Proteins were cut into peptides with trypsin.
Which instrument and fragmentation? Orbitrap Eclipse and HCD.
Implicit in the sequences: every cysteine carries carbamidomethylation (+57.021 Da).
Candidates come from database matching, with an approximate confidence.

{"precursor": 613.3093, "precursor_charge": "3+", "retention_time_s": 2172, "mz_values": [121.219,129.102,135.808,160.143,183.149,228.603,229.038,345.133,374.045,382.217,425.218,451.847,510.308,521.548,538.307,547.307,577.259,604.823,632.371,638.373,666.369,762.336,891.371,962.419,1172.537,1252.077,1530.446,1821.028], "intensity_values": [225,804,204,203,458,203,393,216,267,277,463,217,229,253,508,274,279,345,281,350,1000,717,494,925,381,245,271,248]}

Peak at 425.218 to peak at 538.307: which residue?
The match is leucine or isoleucine (L/I): gap 113.089, residue mass 113.084.

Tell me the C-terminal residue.
R (arginine).

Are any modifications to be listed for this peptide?
The answer is no.

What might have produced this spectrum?
  NRPGLQPIAEGQSEEGR	99%

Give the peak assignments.
577.259 (y5) | 762.336 (y7) | 891.371 (y8) | 962.419 (y9) | 1172.537 (y11) | 425.218 (b4) | 538.307 (b5) | 666.369 (b6) | 382.217 (b7 2+) | 638.373 (a6)

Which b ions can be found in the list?
b4, b5, b6 and b7.

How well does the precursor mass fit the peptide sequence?
Calculated m/z 613.3099 implies an error of -1.0 ppm.